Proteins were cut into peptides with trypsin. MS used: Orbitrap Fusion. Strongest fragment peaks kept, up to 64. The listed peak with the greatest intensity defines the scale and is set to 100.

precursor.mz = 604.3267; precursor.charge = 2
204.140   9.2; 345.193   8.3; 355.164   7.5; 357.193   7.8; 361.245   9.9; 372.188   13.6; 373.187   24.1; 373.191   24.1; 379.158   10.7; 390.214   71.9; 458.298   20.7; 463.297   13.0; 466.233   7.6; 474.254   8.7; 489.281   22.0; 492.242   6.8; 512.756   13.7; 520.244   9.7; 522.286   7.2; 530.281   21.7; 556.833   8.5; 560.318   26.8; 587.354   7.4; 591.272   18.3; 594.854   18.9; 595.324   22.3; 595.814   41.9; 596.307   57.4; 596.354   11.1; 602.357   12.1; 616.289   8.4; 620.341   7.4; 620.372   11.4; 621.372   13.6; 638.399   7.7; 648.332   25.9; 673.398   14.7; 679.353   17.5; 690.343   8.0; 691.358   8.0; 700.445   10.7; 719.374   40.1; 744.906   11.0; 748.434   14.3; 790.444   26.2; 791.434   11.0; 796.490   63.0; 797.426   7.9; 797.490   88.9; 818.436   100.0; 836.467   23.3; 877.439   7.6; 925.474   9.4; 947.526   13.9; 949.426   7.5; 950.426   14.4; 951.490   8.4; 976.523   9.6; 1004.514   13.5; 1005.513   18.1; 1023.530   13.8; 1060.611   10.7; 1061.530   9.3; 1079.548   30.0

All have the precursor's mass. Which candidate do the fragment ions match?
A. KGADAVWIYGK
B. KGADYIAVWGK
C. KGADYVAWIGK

B
The b and y ion matches total 6 for A, 13 for B and 7 for C.

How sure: almost certain, 99%
Peaks accounted for: 355.164 = b4-NH3, 357.193 = int. AVW, 372.188 = b4, 373.187 = y3-NH3, 390.214 = y3, 489.281 = y4, 560.318 = y5, 595.324 = precursor-H2O++, 595.814 = precursor-NH3++, 620.341 = a6, 648.332 = b6, 673.398 = y6, 719.374 = b7, 790.444 = a8, 818.436 = b8, 836.467 = y7, 951.490 = y8, 976.523 = a9, 1004.514 = b9, 1005.513 = y9-NH3, 1061.530 = b10, 1079.548 = y10